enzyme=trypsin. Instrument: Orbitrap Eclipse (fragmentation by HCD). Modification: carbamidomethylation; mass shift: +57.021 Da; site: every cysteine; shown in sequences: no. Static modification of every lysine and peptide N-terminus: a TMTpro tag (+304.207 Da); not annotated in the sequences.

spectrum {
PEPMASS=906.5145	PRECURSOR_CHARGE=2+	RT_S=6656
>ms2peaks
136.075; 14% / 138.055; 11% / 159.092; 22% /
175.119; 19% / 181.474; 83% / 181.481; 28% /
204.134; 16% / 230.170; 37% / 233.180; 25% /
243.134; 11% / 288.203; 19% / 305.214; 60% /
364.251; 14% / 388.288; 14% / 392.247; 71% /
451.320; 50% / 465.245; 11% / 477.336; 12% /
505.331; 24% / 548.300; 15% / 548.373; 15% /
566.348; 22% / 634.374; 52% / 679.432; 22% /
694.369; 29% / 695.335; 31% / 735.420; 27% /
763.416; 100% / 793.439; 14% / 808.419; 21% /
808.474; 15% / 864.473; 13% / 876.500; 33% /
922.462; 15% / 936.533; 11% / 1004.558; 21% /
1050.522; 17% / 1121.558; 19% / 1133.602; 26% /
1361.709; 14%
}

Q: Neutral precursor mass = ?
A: M = (m/z − 1.00728) × 2 = 1811.014 Da.

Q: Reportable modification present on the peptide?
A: Yes. Reportable: deamidation on Q3.

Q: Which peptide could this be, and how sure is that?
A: SIQ[+0.9840]EIQELDK (prob. 99%)

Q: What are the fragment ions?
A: 243.134 int IQ[+0.9840], 305.214 tag ion, 364.251 a1, 392.247 b1, 451.320 y1, 477.336 a2, 505.331 b2, 566.348 y2, 634.374 b3, 679.432 y3, 735.420 a4, 763.416 b4, 808.474 y4, 876.500 b5, 936.533 y5, 1004.558 b6, 1133.602 b7, 1361.709 b9

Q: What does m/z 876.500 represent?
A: The m/z 876.500 peak is b5, meaning the first 5 residues (SIQEI), charge 1+.

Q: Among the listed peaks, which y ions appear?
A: y1, y2, y3, y4 and y5.

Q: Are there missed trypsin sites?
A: No missed cleavages.